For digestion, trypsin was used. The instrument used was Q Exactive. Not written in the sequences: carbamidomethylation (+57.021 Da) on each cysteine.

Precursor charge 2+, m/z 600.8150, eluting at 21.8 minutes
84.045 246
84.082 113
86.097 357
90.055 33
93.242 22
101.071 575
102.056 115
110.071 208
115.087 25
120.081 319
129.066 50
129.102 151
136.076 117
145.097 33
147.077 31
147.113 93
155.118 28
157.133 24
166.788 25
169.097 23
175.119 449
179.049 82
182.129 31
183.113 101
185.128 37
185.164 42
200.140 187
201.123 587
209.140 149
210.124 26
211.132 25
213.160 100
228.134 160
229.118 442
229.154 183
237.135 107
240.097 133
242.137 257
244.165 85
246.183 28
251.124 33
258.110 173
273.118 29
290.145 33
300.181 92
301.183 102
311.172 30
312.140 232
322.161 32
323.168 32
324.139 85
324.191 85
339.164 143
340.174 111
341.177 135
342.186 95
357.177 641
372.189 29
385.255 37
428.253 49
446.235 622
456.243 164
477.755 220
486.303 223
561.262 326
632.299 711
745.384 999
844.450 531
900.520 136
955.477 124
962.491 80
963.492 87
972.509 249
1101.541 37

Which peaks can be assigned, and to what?
y1+ 175.119; y2+ 290.145; y4+ 446.235; y5+ 561.262; y6+ 632.299; y7+ 745.384; y8+ 844.450; y9+ 972.509; b2+ 229.118; b3+ 357.177; b4+ 456.243; y2-NH3+ 273.118; y3-NH3+ 372.189; y9-NH3+ 955.477; y9-H2O++ 477.755; b3-H2O+ 339.164; a2+ 201.123; a4+ 428.253; internal LA-CO 157.133; internal LA 185.128; internal VL-CO 185.164; internal QV-CO 200.140; internal VL 213.160; internal QV 228.134; internal EQ-H2O 240.097; internal EQ 258.110; imm. E-H2O 84.045; imm. L/I 86.097; imm. Q 101.071; imm. E 102.056

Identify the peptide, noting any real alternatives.
VEQVLADGVDR [99%]

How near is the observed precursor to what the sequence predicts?
The expected m/z is 600.8146, making the error +0.7 ppm.

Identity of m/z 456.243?
m/z 456.243 is b4+: the first 4 residues (VEQV), charge 1+.

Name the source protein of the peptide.
Bacterial Ig-like domain (Group 1)/fibronectin type III domain protein (MXAN_5837, Q1D049), residues 54 to 64.